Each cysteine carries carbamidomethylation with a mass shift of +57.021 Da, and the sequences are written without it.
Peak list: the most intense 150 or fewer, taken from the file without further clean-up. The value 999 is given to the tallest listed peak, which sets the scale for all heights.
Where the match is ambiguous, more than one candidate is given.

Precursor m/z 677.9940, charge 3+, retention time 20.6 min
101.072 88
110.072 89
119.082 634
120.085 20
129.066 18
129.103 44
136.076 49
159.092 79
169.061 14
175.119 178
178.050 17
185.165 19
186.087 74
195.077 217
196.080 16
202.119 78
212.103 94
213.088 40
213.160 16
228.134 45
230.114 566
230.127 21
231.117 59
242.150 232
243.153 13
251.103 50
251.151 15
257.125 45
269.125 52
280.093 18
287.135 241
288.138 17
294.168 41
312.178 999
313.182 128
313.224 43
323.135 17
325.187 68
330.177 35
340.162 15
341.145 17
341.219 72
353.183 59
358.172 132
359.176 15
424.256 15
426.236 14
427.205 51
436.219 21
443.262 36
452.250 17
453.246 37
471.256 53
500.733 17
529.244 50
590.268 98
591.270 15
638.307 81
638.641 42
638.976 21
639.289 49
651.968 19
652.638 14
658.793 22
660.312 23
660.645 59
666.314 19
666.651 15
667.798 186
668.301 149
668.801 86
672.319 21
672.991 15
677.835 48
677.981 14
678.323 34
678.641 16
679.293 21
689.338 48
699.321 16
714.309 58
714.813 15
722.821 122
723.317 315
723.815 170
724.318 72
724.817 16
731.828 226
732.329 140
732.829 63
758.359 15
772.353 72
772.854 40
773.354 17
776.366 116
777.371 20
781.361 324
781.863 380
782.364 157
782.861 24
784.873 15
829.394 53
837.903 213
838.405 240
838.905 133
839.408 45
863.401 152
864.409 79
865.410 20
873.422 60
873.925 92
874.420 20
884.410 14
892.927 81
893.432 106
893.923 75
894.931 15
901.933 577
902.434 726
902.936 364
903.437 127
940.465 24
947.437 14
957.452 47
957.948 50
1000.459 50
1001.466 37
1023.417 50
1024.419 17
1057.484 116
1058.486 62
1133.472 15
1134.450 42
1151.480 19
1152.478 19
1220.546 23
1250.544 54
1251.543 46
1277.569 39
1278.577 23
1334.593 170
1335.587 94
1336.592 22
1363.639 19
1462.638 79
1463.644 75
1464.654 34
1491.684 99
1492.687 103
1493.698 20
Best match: TQGALVQGGYGHSSVYDHR
Match confidence: confident, 99%
Alternatives: none
Elemental formula: C87H130N28O29; Error: +2.1 ppm; Cleavages seen: 17 of 18; Taxon: Homo sapiens; Order taken from the database: T1-Q2
Fragment ions: 101.072: imm(Q); 110.072: imm(H); 129.066: internal-GA; 136.076: imm(Y); 175.119: y1; 185.165: internal-LV-CO; 186.087: internal-QG; 202.119: a2; 212.103: b2-H2O; 213.088: b2-NH3; 213.160: internal-LV; 228.134: internal-VQ; 230.114: b2; 231.117: b2+i; 242.150: internal-GAL; 243.153: internal-GAL+i; 257.125: internal-QGA; 269.125: b3-H2O; 287.135: b3; 288.138: b3+i; 294.168: y2-H2O; 312.178: y2; 313.182: y2+i; 330.177: a4; 340.162: b4-H2O; 341.145: b4-NH3; 341.219: internal-LVQ; 358.172: b4; 359.176: b4+i; 427.205: y3; 443.262: a5; 453.246: b5-H2O; 471.256: b5; 500.733: y8(2+); 529.244: y9(2+); 590.268: y4; 591.270: y4+i; 639.289: y11(2+); 658.793: y12-H2O(2+); 667.798: y12(2+); 668.301: y12(2+)+i; 668.801: y12(2+)+2i; 672.319: b14(2+); 689.338: y5; 722.821: y13-H2O(2+); 723.317: y13-NH3(2+); 723.815: y13-NH3(2+)+i; 724.318: y13-NH3(2+)+2i; 724.817: y13-NH3(2+)+3i; 731.828: y13(2+); 732.329: y13(2+)+i; 732.829: y13(2+)+2i; 758.359: y6-H2O; 772.353: y14-H2O(2+); 772.854: y14-H2O(2+)+i; 773.354: y14-H2O(2+)+2i; 776.366: y6; 777.371: y6+i; 781.361: y14(2+); 781.863: y14(2+)+i; 782.364: y14(2+)+2i; 782.861: y14(2+)+3i; 829.394: y15-NH3(2+); 837.903: y15(2+); 838.405: y15(2+)+i; 838.905: y15(2+)+2i; 839.408: y15(2+)+3i; 863.401: y7; 864.409: y7+i; 865.410: y7+2i; 873.422: y16(2+); 873.925: y16(2+)+i; 874.420: y16(2+)+2i; 892.927: y17-H2O(2+); 893.432: y17-H2O(2+)+i; 901.933: y17(2+); 902.434: y17(2+)+i; 902.936: y17(2+)+2i; 903.437: y17(2+)+3i; 957.452: y18-NH3(2+); 957.948: y18-NH3(2+)+i; 1000.459: y8; 1001.466: y8+i; 1057.484: y9; 1058.486: y9+i; 1220.546: y10; 1277.569: y11; 1278.577: y11+i; 1334.593: y12; 1335.587: y12+i; 1336.592: y12+2i; 1462.638: y13; 1463.644: y13+i; 1464.654: y13+2i

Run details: The specimen is from Homo sapiens. Recorded for this sample: material: blood plasma. Precursors were fragmented using HCD.